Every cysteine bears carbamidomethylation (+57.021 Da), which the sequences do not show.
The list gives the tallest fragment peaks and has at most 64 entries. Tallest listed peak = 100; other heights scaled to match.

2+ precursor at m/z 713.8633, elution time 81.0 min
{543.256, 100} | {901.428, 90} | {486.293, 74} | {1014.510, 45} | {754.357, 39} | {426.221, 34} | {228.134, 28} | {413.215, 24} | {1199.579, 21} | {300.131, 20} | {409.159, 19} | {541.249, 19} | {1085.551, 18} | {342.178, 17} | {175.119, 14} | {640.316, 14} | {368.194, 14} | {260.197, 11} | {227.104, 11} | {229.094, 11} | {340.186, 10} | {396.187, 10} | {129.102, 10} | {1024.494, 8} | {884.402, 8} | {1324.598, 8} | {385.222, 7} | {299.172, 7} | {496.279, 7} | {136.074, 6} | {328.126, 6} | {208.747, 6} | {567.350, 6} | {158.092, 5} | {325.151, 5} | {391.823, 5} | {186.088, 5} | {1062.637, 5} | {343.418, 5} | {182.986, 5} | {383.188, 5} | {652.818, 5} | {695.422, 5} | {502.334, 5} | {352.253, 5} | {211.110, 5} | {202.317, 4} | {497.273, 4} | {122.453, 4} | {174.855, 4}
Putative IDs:
1. INNALFNVDGGHR (0.99)
Modified residues: none
Elemental formula: C61H95N21O19
Calculated mass: 1425.7113 Da
Precursor mass error: +0.5 ppm
Explained intensity: 55%
Neutral mass: 1425.712 Da
Termini: one end was not made by the enzyme
Labelled peaks: [(158.092, "y1-NH3"), (175.119, "y1"), (186.088, "internal-NA"), (211.110, "b2-NH3"), (228.134, "b2"), (229.094, "internal-NN"), (299.172, "internal-NAL"), (300.131, "internal-NNA"), (325.151, "b3-NH3"), (342.178, "b3"), (385.222, "a4"), (396.187, "b4-NH3"), (413.215, "b4"), (426.221, "y4"), (541.249, "y5"), (640.316, "y6"), (754.357, "y7"), (884.402, "y8-NH3"), (901.428, "y8"), (1014.510, "y9"), (1085.551, "y10"), (1199.579, "y11")]

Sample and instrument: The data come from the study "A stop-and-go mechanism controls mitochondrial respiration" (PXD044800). Sample source (organism): Saccharomyces cerevisiae. The study asks how assembly of respiratory complex IV and ATP synthase (complex V) is coordinated in yeast mitochondria, identifying the protein Mra1 as a brake on complex IV assembly. Mitochondria from wild-type and knockout yeast were analysed by complexome profiling (blue-native gel slices) and by differential label-free proteomics of triplicate mitochondrial preparations. The sample: material: mitochondria. Proteolytic enzyme: trypsin. Instrument for these spectra: Orbitrap Exploris 480.